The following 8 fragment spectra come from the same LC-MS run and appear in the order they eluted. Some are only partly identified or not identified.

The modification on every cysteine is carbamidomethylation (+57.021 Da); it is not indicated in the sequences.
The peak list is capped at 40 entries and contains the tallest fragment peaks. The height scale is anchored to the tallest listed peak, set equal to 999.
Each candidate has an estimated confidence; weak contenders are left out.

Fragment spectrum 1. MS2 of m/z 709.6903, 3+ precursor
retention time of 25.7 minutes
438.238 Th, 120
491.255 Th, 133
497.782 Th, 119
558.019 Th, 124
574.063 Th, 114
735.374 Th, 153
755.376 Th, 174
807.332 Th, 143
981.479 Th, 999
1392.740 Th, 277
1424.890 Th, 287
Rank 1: APPTAAPEPNTVPETSPTGHR 0.60 / anything else 0.40
Observed mass: 2126.049 Da
What each peak is:
  438.238 b5
  491.255 b6-H2O
  735.374 b8
  755.376 y7
  981.479 y9

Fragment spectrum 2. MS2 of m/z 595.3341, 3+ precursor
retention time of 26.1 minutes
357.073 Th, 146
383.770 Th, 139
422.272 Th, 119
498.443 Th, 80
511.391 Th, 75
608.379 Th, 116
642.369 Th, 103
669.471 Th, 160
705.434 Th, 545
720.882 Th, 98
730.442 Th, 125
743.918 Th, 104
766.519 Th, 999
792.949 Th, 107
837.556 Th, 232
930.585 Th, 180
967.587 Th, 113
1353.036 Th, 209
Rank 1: AQVTTDTTEAPPVKVVK 0.90
Explained intensity: 48%; Observed mass: 1782.980 Da
What each peak is:
  383.770 y7++
  642.369 y12++
  669.471 y6
  766.519 y7
  792.949 y15++
  837.556 y8

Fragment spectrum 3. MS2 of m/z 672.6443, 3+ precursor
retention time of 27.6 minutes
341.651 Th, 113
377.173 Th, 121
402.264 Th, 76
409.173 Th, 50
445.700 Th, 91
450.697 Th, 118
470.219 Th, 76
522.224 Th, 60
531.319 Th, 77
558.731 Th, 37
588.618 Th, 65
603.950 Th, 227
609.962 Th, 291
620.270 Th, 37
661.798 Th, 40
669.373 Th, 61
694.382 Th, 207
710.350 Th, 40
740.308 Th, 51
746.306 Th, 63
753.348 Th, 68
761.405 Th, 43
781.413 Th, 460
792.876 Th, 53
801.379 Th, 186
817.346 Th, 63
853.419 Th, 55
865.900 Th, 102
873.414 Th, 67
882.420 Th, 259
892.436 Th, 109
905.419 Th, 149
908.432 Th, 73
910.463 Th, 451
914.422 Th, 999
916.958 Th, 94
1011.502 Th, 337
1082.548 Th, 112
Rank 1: TSPEKDEM(ox)ATESYEAAIK 0.99
Explained intensity: 59%; Observed mass: 2014.911 Da
What each peak is:
  531.319 y5
  694.382 y6
  746.306 PEKDEM(ox) internal
  781.413 y7
  792.876 y14-NH3++
  801.379 y14++
  865.900 y15++
  892.436 y8-H2O
  905.419 y16-H2O++
  910.463 y8
  914.422 y16++
  1011.502 y9
  1082.548 y10

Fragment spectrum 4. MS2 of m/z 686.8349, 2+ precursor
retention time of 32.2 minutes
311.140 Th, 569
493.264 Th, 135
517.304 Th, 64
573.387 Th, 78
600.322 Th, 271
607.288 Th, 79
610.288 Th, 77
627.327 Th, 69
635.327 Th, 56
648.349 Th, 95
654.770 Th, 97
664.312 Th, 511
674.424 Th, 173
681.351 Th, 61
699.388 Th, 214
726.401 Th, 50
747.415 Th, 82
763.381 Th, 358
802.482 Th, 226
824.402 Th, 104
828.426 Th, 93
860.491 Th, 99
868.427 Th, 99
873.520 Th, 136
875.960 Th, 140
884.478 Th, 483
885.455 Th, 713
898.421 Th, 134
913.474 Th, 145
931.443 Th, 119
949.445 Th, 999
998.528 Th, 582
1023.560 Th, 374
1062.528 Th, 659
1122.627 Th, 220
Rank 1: FYLGEVGNGAAM(ox)K 0.90
Explained intensity: 48%; Observed mass: 1371.655 Da
What each peak is:
  311.140 b2
  607.288 y6
  610.288 b5
  664.312 y7
  763.381 y8
  828.426 y9-CH4SO
  931.443 y10-H2O
  949.445 y10
  998.528 y11-CH4SO
  1062.528 y11
Likely interfering peptide: TWGGRPENVNAAQTTLLAR/3 at m/z 685.70, with y6 674.424, y7 802.482, y8 873.520, b8 898.421

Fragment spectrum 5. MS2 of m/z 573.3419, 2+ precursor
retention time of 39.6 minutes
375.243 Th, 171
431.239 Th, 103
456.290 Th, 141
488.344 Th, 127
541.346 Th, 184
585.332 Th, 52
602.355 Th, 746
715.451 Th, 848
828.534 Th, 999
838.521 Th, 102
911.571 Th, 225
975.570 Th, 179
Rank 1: GLM(ox)LINISLR 0.90
Explained intensity: 71%; Observed mass: 1144.669 Da
What each peak is:
  375.243 y3
  431.239 b4
  541.346 precursor-CH4SO++
  585.332 y5-NH3
  715.451 y6
  828.534 y7
  911.571 y8-CH4SO
  975.570 y8

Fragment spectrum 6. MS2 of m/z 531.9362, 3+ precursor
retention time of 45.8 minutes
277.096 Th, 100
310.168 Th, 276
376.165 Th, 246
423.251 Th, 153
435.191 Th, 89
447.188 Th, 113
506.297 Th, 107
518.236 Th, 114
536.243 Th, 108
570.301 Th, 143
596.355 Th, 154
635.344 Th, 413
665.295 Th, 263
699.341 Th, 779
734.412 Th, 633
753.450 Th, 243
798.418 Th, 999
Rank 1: FASFETIVEM(ox)IYK 0.90
Explained intensity: 69%; Protein's organism: Arabidopsis thaliana; Observed mass: 1592.787 Da
What each peak is:
  435.191 ASFE internal
  506.297 y4-CH4SO
  570.301 y4
  635.344 y5-CH4SO
  665.295 b6-H2O
  699.341 y5
  734.412 y6-CH4SO
  798.418 y6

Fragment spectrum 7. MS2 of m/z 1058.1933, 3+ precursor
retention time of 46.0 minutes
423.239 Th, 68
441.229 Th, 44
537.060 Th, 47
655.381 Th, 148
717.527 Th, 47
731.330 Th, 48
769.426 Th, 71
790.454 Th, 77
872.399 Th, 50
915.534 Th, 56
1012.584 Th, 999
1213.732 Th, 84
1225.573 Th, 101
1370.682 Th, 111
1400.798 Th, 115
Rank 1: AINEDSELEATEMPEITSSIPFLPNVTPK 0.60 / anything else 0.40
Observed mass: 3171.558 Da
What each peak is:
  655.381 y6
  872.399 b8
  915.534 y8
  1012.584 y9
  1400.798 y13

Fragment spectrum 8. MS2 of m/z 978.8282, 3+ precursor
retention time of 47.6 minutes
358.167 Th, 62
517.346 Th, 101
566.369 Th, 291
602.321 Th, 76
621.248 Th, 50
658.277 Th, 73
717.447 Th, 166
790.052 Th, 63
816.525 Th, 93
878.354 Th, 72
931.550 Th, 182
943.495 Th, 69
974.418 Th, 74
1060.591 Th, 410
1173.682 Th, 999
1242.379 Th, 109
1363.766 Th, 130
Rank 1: NVEDYQELLDTNNNVLEDVSIGSILK 0.90
Explained intensity: 68%; Observed mass: 2933.463 Da
What each peak is:
  621.248 b5
  717.447 y7
  816.525 y8
  878.354 b7
  931.550 y9
  974.418 b8-NH3
  1060.591 y10
  1173.682 y11

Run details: Sample origin: Arabidopsis thaliana. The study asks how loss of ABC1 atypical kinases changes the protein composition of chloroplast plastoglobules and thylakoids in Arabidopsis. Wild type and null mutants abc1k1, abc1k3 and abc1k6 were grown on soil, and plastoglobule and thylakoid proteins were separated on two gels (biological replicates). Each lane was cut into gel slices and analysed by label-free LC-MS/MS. Cleaved with trypsin. Mass spectrometer: Q Exactive.